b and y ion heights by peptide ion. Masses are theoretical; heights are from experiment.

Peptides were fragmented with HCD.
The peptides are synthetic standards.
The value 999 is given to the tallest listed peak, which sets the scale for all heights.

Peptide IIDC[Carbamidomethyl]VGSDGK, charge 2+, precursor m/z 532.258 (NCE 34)
MZ:147.113, h:63, ion:y1
MZ:204.134, h:133, ion:y2
MZ:227.175, h:132, ion:b2
MZ:232.111, h:19, ion:y5 2+
MZ:319.161, h:102, ion:y3
MZ:342.202, h:46, ion:b3
MZ:361.661, h:10, ion:y7 2+
MZ:406.193, h:87, ion:y4
MZ:463.215, h:382, ion:y5
MZ:562.283, h:203, ion:y6
MZ:722.314, h:225, ion:y7
MZ:837.341, h:999, ion:y8
MZ:950.425, h:270, ion:y9

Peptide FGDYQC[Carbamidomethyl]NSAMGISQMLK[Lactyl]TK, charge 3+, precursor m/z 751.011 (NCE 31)
MZ:147.113, h:216, ion:y1
MZ:205.097, h:92, ion:b2
MZ:248.160, h:318, ion:y2
MZ:320.124, h:95, ion:b3
MZ:410.733, h:15, ion:y6 2+
MZ:448.277, h:370, ion:y3
MZ:454.250, h:68, ion:y7 2+
MZ:483.187, h:43, ion:b4
MZ:510.792, h:21, ion:y8 2+
MZ:561.361, h:385, ion:y4
MZ:611.246, h:99, ion:b5
MZ:640.341, h:22, ion:y11 2+
MZ:692.401, h:355, ion:y5
MZ:820.460, h:262, ion:y6
MZ:884.923, h:10, ion:y15 2+
MZ:907.492, h:999, ion:y7
MZ:1020.576, h:60, ion:y8
MZ:1023.968, h:37, ion:y17 2+
MZ:1077.597, h:359, ion:y9
MZ:1208.638, h:140, ion:y10
MZ:1231.451, h:26, ion:b11
MZ:1366.707, h:25, ion:y12

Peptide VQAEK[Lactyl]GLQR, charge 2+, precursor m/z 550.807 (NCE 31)
MZ:175.119, h:288, ion:y1
MZ:228.134, h:472, ion:b2
MZ:299.171, h:91, ion:b3
MZ:303.178, h:69, ion:y2
MZ:337.203, h:20, ion:y5 2+
MZ:399.721, h:1, ion:b7 2+
MZ:401.725, h:10, ion:y6 2+
MZ:416.262, h:23, ion:y3
MZ:428.214, h:11, ion:b4
MZ:437.243, h:70, ion:y7 2+
MZ:473.283, h:239, ion:y4
MZ:501.272, h:50, ion:y8 2+
MZ:628.330, h:8, ion:b5
MZ:673.399, h:193, ion:y5
MZ:685.352, h:5, ion:b6
MZ:798.436, h:10, ion:b7
MZ:802.442, h:192, ion:y6
MZ:873.479, h:999, ion:y7
MZ:1001.537, h:39, ion:y8

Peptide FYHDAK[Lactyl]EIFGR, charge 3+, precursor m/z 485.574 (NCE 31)
MZ:175.119, h:221, ion:y1
MZ:190.108, h:64, ion:y3 2+
MZ:232.140, h:267, ion:y2
MZ:246.650, h:27, ion:y4 2+
MZ:282.116, h:15, ion:b4 2+
MZ:311.139, h:19, ion:b2
MZ:311.171, h:21, ion:y5 2+
MZ:379.209, h:999, ion:y3
MZ:417.693, h:94, ion:b6 2+
MZ:448.198, h:99, ion:b3
MZ:482.214, h:70, ion:b7 2+
MZ:492.293, h:495, ion:y4
MZ:504.261, h:16, ion:y8 2+
MZ:563.225, h:161, ion:b4
MZ:572.791, h:22, ion:y9 2+
MZ:621.336, h:400, ion:y5
MZ:634.262, h:139, ion:b5
MZ:654.323, h:23, ion:y10 2+
MZ:821.452, h:13, ion:y6
MZ:834.378, h:142, ion:b6
MZ:892.489, h:30, ion:y7
MZ:963.421, h:184, ion:b7
MZ:1007.516, h:19, ion:y8
MZ:1076.505, h:8, ion:b8

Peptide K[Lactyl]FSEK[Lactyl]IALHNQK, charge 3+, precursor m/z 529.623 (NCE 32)
MZ:147.113, h:837, ion:y1
MZ:195.111, h:47, ion:y3 2+
MZ:263.640, h:72, ion:y4 2+
MZ:275.171, h:250, ion:y2
MZ:348.192, h:297, ion:b2
MZ:355.701, h:218, ion:y6 2+
MZ:382.695, h:31, ion:b5 2+
MZ:389.214, h:294, ion:y3
MZ:435.224, h:167, ion:b3
MZ:474.755, h:24, ion:b7 2+
MZ:512.301, h:999, ion:y8 2+
MZ:526.273, h:471, ion:y4
MZ:564.266, h:423, ion:b4
MZ:576.822, h:202, ion:y9 2+
MZ:620.338, h:902, ion:y10 2+
MZ:639.357, h:357, ion:y5
MZ:693.872, h:705, ion:y11 2+
MZ:710.394, h:948, ion:y6
MZ:720.878, h:15, ion:b11 2+
MZ:764.383, h:273, ion:b5
MZ:823.478, h:374, ion:y7
MZ:948.504, h:53, ion:b7
MZ:1023.595, h:104, ion:y8
MZ:1061.588, h:19, ion:b8
MZ:1152.637, h:30, ion:y9

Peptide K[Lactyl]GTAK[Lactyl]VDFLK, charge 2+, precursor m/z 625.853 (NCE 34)
MZ:147.113, h:601, ion:y1
MZ:258.145, h:440, ion:b2
MZ:260.197, h:193, ion:y2
MZ:359.193, h:402, ion:b3
MZ:407.265, h:321, ion:y3
MZ:430.230, h:187, ion:b4
MZ:497.284, h:62, ion:y8 2+
MZ:522.292, h:367, ion:y4
MZ:621.361, h:378, ion:y5
MZ:630.346, h:95, ion:b5
MZ:729.414, h:33, ion:b6
MZ:821.477, h:999, ion:y6
MZ:844.441, h:103, ion:b7
MZ:892.514, h:457, ion:y7
MZ:991.509, h:44, ion:b8
MZ:993.562, h:431, ion:y8
MZ:1050.583, h:779, ion:y9

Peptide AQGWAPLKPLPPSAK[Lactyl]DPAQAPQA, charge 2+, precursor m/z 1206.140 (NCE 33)
MZ:200.103, h:157, ion:b2
MZ:218.114, h:122, ion:y2
MZ:257.124, h:53, ion:b3
MZ:315.166, h:999, ion:y3
MZ:386.203, h:195, ion:y4
MZ:443.204, h:43, ion:b4
MZ:514.241, h:80, ion:b5
MZ:682.352, h:112, ion:y7
MZ:724.378, h:56, ion:b7
MZ:949.512, h:29, ion:b18 2+
MZ:949.523, h:29, ion:y18 2+
MZ:949.525, h:29, ion:b9
MZ:1062.609, h:174, ion:b10
MZ:1349.670, h:70, ion:y13
MZ:1614.900, h:50, ion:b15
MZ:1729.927, h:150, ion:b16
MZ:1898.017, h:33, ion:b18
MZ:1898.038, h:33, ion:y18

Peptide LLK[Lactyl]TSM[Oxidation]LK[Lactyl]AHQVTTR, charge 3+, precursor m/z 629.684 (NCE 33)
MZ:175.119, h:394, ion:y1
MZ:227.175, h:260, ion:b2
MZ:276.167, h:113, ion:y2
MZ:377.214, h:249, ion:y3
MZ:406.722, h:98, ion:y7 2+
MZ:427.292, h:315, ion:b3
MZ:476.283, h:241, ion:y4
MZ:506.780, h:160, ion:y8 2+
MZ:563.322, h:143, ion:y9 2+
MZ:604.341, h:375, ion:y5
MZ:636.840, h:149, ion:y10 2+
MZ:680.356, h:444, ion:y11 2+
MZ:730.880, h:999, ion:y12 2+
MZ:741.400, h:553, ion:y6
MZ:812.437, h:702, ion:y7
MZ:830.938, h:646, ion:y13 2+
MZ:887.480, h:83, ion:y14 2+
MZ:1012.553, h:416, ion:y8
MZ:1125.637, h:215, ion:y9
MZ:1359.705, h:70, ion:y11

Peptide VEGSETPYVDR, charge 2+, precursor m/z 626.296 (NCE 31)
MZ:175.119, h:378, ion:y1
MZ:229.118, h:648, ion:b2
MZ:286.140, h:140, ion:b3
MZ:290.146, h:104, ion:y2
MZ:325.169, h:68, ion:y5 2+
MZ:373.172, h:47, ion:b4
MZ:375.693, h:10, ion:y6 2+
MZ:389.214, h:108, ion:y3
MZ:502.214, h:44, ion:b5
MZ:512.241, h:5, ion:y9 2+
MZ:552.278, h:32, ion:y4
MZ:576.762, h:20, ion:y10 2+
MZ:603.262, h:17, ion:b6
MZ:649.330, h:880, ion:y5
MZ:700.315, h:12, ion:b7
MZ:750.378, h:385, ion:y6
MZ:863.378, h:2, ion:b8
MZ:879.421, h:163, ion:y7
MZ:962.447, h:8, ion:b9
MZ:966.453, h:166, ion:y8
MZ:1023.474, h:999, ion:y9
MZ:1152.517, h:146, ion:y10

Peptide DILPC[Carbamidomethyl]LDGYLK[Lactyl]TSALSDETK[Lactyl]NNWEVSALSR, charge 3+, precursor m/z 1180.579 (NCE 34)
MZ:175.119, h:770, ion:y1
MZ:229.118, h:832, ion:b2
MZ:262.151, h:661, ion:y2
MZ:375.235, h:466, ion:y3
MZ:446.272, h:255, ion:y4
MZ:533.304, h:999, ion:y5
MZ:632.373, h:747, ion:y6
MZ:761.415, h:727, ion:y7
MZ:947.495, h:356, ion:y8
MZ:1061.537, h:465, ion:y9
MZ:1175.580, h:688, ion:y10